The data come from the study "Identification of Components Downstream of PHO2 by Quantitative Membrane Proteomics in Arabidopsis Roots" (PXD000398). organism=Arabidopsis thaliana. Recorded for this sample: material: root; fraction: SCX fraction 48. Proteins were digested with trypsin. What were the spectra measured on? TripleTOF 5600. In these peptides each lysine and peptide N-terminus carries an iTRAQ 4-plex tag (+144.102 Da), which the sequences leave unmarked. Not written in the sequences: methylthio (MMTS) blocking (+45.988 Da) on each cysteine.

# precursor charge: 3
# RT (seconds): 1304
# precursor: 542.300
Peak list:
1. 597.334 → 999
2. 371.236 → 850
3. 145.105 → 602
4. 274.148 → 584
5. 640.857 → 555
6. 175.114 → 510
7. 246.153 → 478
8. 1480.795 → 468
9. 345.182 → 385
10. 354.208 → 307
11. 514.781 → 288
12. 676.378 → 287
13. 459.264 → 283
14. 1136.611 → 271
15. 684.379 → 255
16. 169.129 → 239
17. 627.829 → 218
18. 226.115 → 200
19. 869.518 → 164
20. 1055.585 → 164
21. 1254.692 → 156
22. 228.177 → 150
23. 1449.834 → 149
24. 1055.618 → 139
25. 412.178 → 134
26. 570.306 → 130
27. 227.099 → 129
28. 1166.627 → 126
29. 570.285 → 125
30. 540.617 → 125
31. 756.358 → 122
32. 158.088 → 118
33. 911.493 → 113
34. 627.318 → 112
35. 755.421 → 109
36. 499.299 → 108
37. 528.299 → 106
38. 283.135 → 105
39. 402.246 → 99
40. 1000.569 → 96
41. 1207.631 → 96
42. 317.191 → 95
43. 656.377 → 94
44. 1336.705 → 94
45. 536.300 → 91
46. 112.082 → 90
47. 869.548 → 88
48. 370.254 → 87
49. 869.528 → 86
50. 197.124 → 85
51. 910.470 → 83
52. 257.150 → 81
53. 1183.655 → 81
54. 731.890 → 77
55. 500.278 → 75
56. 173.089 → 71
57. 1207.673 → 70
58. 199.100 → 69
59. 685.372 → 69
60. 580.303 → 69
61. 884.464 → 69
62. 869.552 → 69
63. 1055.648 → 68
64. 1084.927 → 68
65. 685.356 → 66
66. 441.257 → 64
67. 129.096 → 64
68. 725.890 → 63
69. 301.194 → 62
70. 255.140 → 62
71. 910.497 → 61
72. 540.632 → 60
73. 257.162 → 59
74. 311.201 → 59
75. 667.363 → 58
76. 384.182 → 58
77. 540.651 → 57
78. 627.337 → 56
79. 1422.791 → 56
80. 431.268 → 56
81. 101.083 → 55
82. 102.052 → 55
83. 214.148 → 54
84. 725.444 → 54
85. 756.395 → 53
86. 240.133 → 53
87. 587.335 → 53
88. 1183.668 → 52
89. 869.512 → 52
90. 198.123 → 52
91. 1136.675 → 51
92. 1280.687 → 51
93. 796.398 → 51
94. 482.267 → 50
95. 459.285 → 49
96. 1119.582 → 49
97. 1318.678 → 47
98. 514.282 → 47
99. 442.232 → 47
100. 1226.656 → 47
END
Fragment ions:
- y1-NH3, 158.088
- int PQ-CO, 198.123
- int PQ, 226.115
- int PE, 227.099
- a1, 246.153
- y2-NH3, 257.162
- b1, 274.148
- a2, 317.191
- b2, 345.182
- y3-NH3, 354.208
- int KP, 370.254
- y3, 371.236
- int EK, 402.246
- int PQGE, 412.178
- int GEK-H2O, 441.257
- b3, 442.232
- int GEK, 459.264
- y4-H2O, 482.267
- int EKP, 499.299
- y4, 500.278
- b7 2+, 514.781
- y8 2+, 528.299
- precursor-H2O 3+, 536.300
- b4, 570.306
- y5-NH3, 580.303
- y5, 597.334
- b5, 627.318
- b9 2+, 627.829
- y10 2+, 640.857
- b10-H2O 2+, 667.363
- y11 2+, 676.378
- int PQGEK, 684.379
- b11 2+, 725.890
- b6, 756.358
- y6, 869.528
- y8, 1055.585
- y9-NH3, 1166.627
- y9, 1183.655
- y10, 1280.687
Best hit: EAPQGEKPEPVR 0.99
Chemical formula: C65[13C]6H117N19[15N]2O22; Theoretical neutral mass: 1623.8824 Da; Share of listed intensity explained: 56%